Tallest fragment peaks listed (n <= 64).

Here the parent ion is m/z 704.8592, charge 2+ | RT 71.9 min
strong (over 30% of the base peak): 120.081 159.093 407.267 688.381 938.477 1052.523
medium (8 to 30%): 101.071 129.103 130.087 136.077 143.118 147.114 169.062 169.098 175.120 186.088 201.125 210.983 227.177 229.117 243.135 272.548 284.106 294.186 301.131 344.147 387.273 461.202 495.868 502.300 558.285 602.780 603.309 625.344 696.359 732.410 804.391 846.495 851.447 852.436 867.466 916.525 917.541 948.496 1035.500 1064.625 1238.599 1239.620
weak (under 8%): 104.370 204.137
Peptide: VAWNSYWDIVR
Confidence: 0.99
Molecular formula: C67H93N17O17 | Theoretical neutral mass: 1407.6935 Da | Precursor mass error: +7.3 ppm | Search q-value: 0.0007 | Protein: Cardiolipin synthase (CMP-forming) (CRD1, Q07560) | Protein positions: 188-198
Fragment ions: {"immonium Y": 136.08, "a2": 143.12, "immonium W": 159.09, "y1": 175.12, "WN internal": 301.13, "y3": 387.27, "y4": 502.30, "y5": 688.38, "y6": 851.45, "y7": 938.48, "y8-NH3": 1035.50, "y8": 1052.52, "y9": 1238.60}

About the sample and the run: This one is from Saccharomyces cerevisiae. Sample conditions: material: mitochondria; genotype: wild type; method: Orbitrap Exploris 480, DDA positive mode. Peptides were produced with trypsin as the protease. Fragmentation was done with HCD.